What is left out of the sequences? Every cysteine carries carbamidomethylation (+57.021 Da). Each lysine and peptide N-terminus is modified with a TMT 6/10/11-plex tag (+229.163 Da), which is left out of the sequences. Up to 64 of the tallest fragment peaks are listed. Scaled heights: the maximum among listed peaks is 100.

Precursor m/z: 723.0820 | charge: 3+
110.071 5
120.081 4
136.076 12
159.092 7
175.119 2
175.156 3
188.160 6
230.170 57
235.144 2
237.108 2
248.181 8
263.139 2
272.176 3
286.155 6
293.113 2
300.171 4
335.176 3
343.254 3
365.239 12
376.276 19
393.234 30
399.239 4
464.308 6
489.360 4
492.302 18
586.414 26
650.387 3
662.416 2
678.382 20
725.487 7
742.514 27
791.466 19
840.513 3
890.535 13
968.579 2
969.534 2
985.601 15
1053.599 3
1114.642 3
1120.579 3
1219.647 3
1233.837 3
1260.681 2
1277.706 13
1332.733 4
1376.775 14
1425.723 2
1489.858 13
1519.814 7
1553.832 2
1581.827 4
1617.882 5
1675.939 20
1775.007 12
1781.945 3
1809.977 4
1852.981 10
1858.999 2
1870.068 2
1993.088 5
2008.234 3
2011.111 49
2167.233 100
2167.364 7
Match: YVWLVYEQDRPLK
Posterior probability: 99%
Other candidates: none in contention
Modified residues: only the fixed ones; Calculated monoisotopic mass: 2166.2243 Da; Matched intensity: 77%; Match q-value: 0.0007; Taxon: Homo sapiens; Neutral mass: 2166.224 Da; Residues the ladder does not order: Q8-D9
Ion assignments: 136.076 is imm(Y); 159.092 is imm(W); 230.170 is cleaved tag; 235.144 is internal VY-CO; 263.139 is internal VY; 272.176 is internal WL-CO; 286.155 is internal VW; 293.113 is internal YE; 300.171 is internal WL; 365.239 is a_1; 376.276 is y_1; 393.234 is b_1; 399.239 is internal VWL; 464.308 is a_2; 489.360 is y_2; 492.302 is b_2; 586.414 is y_3; 650.387 is a_3; 678.382 is b_3; 725.487 is y_4-NH3; 742.514 is y_4; 791.466 is b_4; 840.513 is y_5-NH3; 890.535 is b_5; 968.579 is y_6-NH3; 985.601 is y_6; 1053.599 is b_6; 1114.642 is y_7; 1260.681 is y_8-NH3; 1277.706 is y_8; 1376.775 is y_9; 1425.723 is b_9; 1489.858 is y_10; 1553.832 is a_10; 1581.827 is b_10; 1675.939 is y_11; 1775.007 is y_12; 2167.233 is precursor

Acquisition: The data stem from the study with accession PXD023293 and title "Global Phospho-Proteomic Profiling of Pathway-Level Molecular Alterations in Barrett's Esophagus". This one is from Homo sapiens. Recorded for this sample: material: esophageal biopsy; multiplexed: Barrett's esophagus, paired adjacent normal and non-Barrett's control biopsies. Proteins were cut into peptides with trypsin. Tandem mass spectra were obtained on Q Exactive HF-X. Note that fragments of known charge are reported as if singly charged.